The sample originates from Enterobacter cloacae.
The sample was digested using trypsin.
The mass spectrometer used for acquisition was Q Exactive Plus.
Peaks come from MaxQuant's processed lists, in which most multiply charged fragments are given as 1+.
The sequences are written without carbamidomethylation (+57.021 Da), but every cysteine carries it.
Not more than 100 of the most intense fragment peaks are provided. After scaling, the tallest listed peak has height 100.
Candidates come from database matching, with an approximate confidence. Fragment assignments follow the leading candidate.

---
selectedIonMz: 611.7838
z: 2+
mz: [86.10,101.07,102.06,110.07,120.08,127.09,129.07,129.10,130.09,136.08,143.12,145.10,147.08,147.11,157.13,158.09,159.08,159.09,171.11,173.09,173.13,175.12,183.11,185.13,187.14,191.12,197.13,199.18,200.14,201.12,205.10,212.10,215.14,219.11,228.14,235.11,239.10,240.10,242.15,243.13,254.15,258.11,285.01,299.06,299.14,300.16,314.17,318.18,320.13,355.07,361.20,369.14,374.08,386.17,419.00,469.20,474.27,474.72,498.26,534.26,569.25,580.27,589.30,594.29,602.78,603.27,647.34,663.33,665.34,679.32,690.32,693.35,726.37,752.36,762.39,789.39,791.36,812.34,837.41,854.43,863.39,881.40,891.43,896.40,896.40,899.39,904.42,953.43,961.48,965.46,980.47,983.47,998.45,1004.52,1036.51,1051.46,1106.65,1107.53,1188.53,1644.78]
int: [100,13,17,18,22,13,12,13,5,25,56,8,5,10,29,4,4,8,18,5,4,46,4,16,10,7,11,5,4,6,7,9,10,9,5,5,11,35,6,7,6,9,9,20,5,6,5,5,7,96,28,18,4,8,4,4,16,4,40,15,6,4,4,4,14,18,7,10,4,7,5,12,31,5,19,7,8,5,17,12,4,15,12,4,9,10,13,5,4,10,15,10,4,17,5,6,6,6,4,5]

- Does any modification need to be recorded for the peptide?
  Yes: cyclisation to pyroglutamate on the N-terminus.

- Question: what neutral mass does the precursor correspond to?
  1221.553 Da, found by subtracting 1.00728 from the m/z and multiplying the difference by 2.

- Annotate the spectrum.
  175.12: y1 +R | 361.20: y2 +W | 498.26: y3 +H | 726.37: y5 +LD | 854.43: y6 +Q | 983.47: y7 +E | 240.10: b2 +[-17.0265]-QQ | 369.14: b3 +E | 158.09: y1-NH3 | 837.41: y6-NH3 | 965.46: y7-H2O | 212.10: a2 | 602.78: parent-H2O++ | 603.27: parent-NH3++ | 386.17: QEQ internal | 86.10: imm. L/I | 101.07: imm. Q | 102.06: imm. E | 110.07: imm. H | 159.09: imm. W

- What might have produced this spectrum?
  [-17.0265]-QQEQLDHWR 99%

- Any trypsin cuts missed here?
  Missed cleavages: none.

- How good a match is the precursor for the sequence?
  A theoretical m/z of 611.7836 puts the error at +0.3 ppm.

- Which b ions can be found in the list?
  b2 and b3.

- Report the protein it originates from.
  Helix-turn-helix-type transcriptional regulator (DN595_18150, A0AB37VFP4), residues 224 to 232; number of other genes with the same peptide: 12.